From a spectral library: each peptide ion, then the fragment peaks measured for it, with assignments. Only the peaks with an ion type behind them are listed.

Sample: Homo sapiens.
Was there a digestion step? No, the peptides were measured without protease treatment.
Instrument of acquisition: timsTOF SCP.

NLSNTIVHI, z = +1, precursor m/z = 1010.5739
228.1380  15 b2
269.1640  43 y2
315.1720  17 b3
368.2290  63 y3
428.2520  33 int NTIV
481.3150  27 y4
502.2580  19 a5
512.2460  100 b5-18
513.2570  23 b5-18 isotope
530.2590  94 b5
582.3620  40 y5
625.3270  40 b6-18
643.3450  84 b6
679.3760  19 y6-17
714.4240  32 a7
725.3850  28 b7-17
742.4150  16 b7
765.4380  22 y7-18
851.4800  37 a8
879.4680  69 b8
992.5660  38 parent-18
Match probability: 0.99

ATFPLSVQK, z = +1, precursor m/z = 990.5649
275.1750  6 y2
320.1610  3 b3
417.2070  12 b4
428.2440  4 int LSVQ
461.2760  20 y4
525.3050  10 int PLSVQ
530.2950  5 b5
599.3190  8 b6-18
617.3260  19 b6
653.4000  7 y6-18
671.4100  100 y6
698.3860  20 b7-18
716.3930  13 b7
818.4810  19 y7
919.5260  5 y8
972.5430  8 parent-18
Match probability: 0.99

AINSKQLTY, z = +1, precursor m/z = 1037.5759
299.1690  6 b3
330.1780  9 int NSK
344.1970  5 int SKQ
386.2060  17 b4
443.2630  13 int INSK
471.2960  8 int KQLT
496.2900  13 b5-18
497.2740  20 b5-17
506.2630  7 y4-18
514.2970  27 b5
624.3480  29 b6-18
625.3430  53 b6-17
635.3400  5 y5-17
642.3580  100 b6
652.3700  26 y5
722.3910  4 y6-17
727.4480  14 a7
737.4200  9 b7-18
739.3990  14 y6
755.4400  57 b7
836.4340  10 y7-17
838.4810  15 b8-18
856.4990  25 b8
1019.5680  29 parent-18
Match probability: 0.99

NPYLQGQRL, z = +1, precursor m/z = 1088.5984
374.2110  13 int PYL
375.1660  82 b3
416.2580  15 y3
473.2880  56 y4
488.2510  79 b4
559.2900  10 int PYLQG
584.3140  39 y5-17
598.2980  12 b5-18
599.2810  67 b5-17
616.3140  42 b5
673.3340  28 b6
697.4040  36 y6-17
714.4330  10 y6
940.4630  17 b8-17
957.5020  22 b8
974.5530  16 y8
1070.5720  34 parent-18
1071.5750  100 parent-17
Match probability: 0.99

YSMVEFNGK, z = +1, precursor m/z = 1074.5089
360.1600  24 int MVE
447.1910  35 int SMVE
465.2490  86 y4
481.2220  22 b4
576.2710  32 y5-18
577.2630  85 y5-17
582.2500  17 a5
594.2830  100 y5
610.2440  19 b5
693.3560  47 y6
824.3970  13 y7
1056.4659  17 parent-18
Match probability: 0.99